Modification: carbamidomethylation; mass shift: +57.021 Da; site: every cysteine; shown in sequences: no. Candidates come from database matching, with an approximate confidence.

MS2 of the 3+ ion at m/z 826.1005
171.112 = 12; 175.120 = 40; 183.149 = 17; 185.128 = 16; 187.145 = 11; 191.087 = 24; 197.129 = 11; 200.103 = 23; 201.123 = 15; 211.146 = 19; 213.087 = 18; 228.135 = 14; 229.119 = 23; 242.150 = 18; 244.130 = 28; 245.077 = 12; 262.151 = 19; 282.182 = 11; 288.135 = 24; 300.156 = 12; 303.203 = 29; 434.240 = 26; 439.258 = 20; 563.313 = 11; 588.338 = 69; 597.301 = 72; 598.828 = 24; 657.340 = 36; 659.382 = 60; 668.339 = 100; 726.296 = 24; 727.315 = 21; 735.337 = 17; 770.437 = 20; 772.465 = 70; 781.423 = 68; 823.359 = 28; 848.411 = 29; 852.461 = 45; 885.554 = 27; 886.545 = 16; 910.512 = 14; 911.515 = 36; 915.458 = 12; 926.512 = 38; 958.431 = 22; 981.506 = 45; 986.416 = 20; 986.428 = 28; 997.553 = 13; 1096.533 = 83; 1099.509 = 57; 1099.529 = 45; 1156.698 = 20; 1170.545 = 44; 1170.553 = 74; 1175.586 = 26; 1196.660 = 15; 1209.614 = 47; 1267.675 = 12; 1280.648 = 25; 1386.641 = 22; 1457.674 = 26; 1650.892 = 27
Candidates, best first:
1. LGIAACAIGVAQAALDEALAYTASR (confidence 0.99)
Formula: C107H178N30O35S; Calculated monoisotopic mass: 2475.2792 Da; Intensity explained: 39%; Backbone bonds with an ion: 16 of 24; Measured neutral mass: 2475.280 Da
Peaks accounted for:
171.112 = 12 (b2); 175.120 = 40 (y1); 183.149 = 17 (unknown); 185.128 = 16 (unknown); 187.145 = 11 (unknown); 191.087 = 24 (unknown); 197.129 = 11 (unknown); 200.103 = 23 (unknown); 201.123 = 15 (unknown); 211.146 = 19 (unknown); 213.087 = 18 (unknown); 228.135 = 14 (internal-GVA); 229.119 = 23 (unknown); 242.150 = 18 (internal-GIA); 244.130 = 28 (unknown); 245.077 = 12 (unknown); 262.151 = 19 (y2); 282.182 = 11 (unknown); 288.135 = 24 (unknown); 300.156 = 12 (internal-ALD); 303.203 = 29 (unknown); 434.240 = 26 (y4); 439.258 = 20 (unknown); 563.313 = 11 (unknown); 588.338 = 69 (unknown); 597.301 = 72 (y5); 598.828 = 24 (unknown); 657.340 = 36 (b7); 659.382 = 60 (unknown); 668.339 = 100 (y6); 726.296 = 24 (unknown); 727.315 = 21 (unknown); 735.337 = 17 (unknown); 770.437 = 20 (b8); 772.465 = 70 (unknown); 781.423 = 68 (y7); 823.359 = 28 (unknown); 848.411 = 29 (unknown); 852.461 = 45 (y8); 885.554 = 27 (unknown); 886.545 = 16 (unknown); 910.512 = 14 (unknown); 911.515 = 36 (unknown); 915.458 = 12 (unknown); 926.512 = 38 (b10); 958.431 = 22 (unknown); 981.506 = 45 (y9); 986.416 = 20 (unknown); 986.428 = 28 (unknown); 997.553 = 13 (b11); 1096.533 = 83 (y10); 1099.509 = 57 (unknown); 1099.529 = 45 (unknown); 1156.698 = 20 (unknown); 1170.545 = 44 (unknown); 1170.553 = 74 (unknown); 1175.586 = 26 (unknown); 1196.660 = 15 (b13); 1209.614 = 47 (y11); 1267.675 = 12 (b14); 1280.648 = 25 (y12); 1386.641 = 22 (unknown); 1457.674 = 26 (unknown); 1650.892 = 27 (unknown)

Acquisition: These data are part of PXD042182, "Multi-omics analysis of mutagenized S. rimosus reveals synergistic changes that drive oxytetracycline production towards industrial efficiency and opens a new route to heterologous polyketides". The sample originates from Streptomyces rimosus subsp. rimosus. Conditions of this sample: material: cells. Peptides were generated by digestion with trypsin. Measurements were performed with Q Exactive HF as the instrument. Charge deconvolution was applied to those fragments whose charge was readable.